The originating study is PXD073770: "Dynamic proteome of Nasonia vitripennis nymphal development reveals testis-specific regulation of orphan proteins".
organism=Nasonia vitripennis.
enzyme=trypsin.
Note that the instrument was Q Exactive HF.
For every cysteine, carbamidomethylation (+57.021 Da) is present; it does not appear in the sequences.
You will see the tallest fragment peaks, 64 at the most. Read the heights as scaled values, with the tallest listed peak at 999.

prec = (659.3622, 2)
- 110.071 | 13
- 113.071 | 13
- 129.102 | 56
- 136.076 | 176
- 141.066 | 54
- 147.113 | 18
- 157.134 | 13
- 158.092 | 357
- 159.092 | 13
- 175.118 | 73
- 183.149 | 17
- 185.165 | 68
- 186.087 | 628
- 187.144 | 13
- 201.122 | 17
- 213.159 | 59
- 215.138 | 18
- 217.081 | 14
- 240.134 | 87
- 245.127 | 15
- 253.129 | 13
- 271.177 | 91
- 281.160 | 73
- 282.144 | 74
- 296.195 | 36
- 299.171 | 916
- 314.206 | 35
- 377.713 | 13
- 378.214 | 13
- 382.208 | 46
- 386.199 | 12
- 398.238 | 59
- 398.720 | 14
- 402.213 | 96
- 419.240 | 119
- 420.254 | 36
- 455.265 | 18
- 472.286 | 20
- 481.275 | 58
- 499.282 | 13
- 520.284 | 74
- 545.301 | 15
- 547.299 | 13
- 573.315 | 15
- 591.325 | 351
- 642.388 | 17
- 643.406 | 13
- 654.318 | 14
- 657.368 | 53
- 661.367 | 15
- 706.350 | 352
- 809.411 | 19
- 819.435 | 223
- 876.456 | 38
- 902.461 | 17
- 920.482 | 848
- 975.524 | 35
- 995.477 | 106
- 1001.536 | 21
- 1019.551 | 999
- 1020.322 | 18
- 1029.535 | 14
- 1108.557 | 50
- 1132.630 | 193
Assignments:
  175.118 y1
  419.240 y3
  520.284 y4
  591.325 y5
  706.350 y6
  819.435 y7
  920.482 y8
  1019.551 y9
  1132.630 y10
  186.087 b2
  299.171 b3
  398.238 b4
  499.282 b5
  402.213 y3-NH3
  573.315 y5-H2O
  1001.536 y9-H2O
  281.160 b3-H2O
  282.144 b3-NH3
  481.275 b5-H2O
  158.092 a2
  271.177 a3
  185.165 IV-CO internal
  187.144 TI-CO internal
  201.122 VT internal
  213.159 IV internal
  215.138 TI internal
  245.127 PF internal
  296.195 IVT-H2O internal
  314.206 IVT internal
First choice: NAIVTIDATPFR (99%)
Modifications: none
Formula: C59H96N16O18
Precursor error: +0.8 ppm
Explained intensity: 84%
Cleavages seen: 9 of 11
Neutral mass: 1316.710 Da
Looks chimeric with: LGKPFNPLLGETYELQR, charge 3, m/z 659.03; its peaks: y4 545.301, b6 657.368, y6 809.411, y8 995.477, y9 1108.557